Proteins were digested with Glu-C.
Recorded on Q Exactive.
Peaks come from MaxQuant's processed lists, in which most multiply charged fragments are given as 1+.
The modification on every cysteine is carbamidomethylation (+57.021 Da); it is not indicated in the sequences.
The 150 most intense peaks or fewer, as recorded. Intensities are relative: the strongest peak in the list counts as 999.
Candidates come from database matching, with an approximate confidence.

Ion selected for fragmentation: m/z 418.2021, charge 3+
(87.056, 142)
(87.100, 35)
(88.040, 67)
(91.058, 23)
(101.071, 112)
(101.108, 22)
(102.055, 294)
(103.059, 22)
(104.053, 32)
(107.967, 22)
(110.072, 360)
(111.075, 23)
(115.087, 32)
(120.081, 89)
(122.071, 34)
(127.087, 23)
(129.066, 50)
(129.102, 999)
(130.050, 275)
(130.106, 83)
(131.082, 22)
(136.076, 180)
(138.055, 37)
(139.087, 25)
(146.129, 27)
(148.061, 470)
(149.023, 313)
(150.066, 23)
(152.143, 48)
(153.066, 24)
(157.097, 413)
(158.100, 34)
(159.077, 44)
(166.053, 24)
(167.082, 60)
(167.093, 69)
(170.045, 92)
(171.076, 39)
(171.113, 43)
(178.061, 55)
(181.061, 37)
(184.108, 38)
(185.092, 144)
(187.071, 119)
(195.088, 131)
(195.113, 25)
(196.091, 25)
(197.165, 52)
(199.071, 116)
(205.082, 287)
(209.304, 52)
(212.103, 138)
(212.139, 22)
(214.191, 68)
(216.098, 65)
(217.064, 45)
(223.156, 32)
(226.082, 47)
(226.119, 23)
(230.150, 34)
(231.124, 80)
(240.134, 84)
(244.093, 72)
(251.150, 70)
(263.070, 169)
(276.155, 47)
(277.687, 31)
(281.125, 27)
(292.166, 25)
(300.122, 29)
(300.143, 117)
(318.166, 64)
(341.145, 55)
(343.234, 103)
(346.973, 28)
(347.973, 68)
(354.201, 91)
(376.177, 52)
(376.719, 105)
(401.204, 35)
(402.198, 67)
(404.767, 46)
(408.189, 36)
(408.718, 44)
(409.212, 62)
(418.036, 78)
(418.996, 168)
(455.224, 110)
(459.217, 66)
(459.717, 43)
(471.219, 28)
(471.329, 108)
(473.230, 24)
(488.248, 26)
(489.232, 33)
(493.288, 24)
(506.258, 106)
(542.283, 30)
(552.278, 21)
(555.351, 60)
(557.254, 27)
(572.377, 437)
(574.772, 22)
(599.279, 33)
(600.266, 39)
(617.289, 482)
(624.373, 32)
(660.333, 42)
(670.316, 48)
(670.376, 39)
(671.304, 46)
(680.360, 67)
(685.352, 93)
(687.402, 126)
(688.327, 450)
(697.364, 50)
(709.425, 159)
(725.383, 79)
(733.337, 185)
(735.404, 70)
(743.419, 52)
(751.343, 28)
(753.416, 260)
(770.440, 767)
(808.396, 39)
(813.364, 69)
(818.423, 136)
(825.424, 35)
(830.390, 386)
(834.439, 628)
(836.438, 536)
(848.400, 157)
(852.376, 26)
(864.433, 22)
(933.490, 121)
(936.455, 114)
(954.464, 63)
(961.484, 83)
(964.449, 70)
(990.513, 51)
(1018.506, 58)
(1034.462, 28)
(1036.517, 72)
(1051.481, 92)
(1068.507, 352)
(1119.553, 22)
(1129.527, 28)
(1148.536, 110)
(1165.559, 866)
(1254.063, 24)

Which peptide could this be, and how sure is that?
SPNEQNKHIGE
ID confidence: very high, 99%

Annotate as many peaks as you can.
1165.559 [y10], 148.061 [y1], 157.097 [a2], 110.072 [immonium H], 1068.507 [y9], 102.055 [immonium E], 205.082 [y2], 130.050 [y1-H2O], 185.092 [b2], 87.056 [immonium N], 187.071 [y2-H2O], 936.455 [y8-H2O], 101.071 [immonium Q], 1148.536 [y10-NH3], 455.224 [y4], 1051.481 [y9-NH3], 459.217 [b8-H2O^2], 318.166 [y3], 954.464 [y8], 167.082 [b2-H2O], 341.145 [internal PNE], 697.364 [y6], 459.717 [b8-H2O^2+i], 808.396 [y7-NH3], 825.424 [y7], 158.100 [a2+i], 281.125 [b3-H2O], 292.166 [y5^2], 493.288 [internal NKHI], 111.075 [immonium H+i], 101.108 [immonium K], 574.772 [y10-NH3^2], 103.059 [immonium E+i]

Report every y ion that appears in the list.
y1, y2, y3, y4, y5, y6, y7, y8, y9 and y10.

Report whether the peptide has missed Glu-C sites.
1 in total, after E4.

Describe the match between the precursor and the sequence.
Referenced to the computed m/z of 418.2021, the error is +0.1 ppm.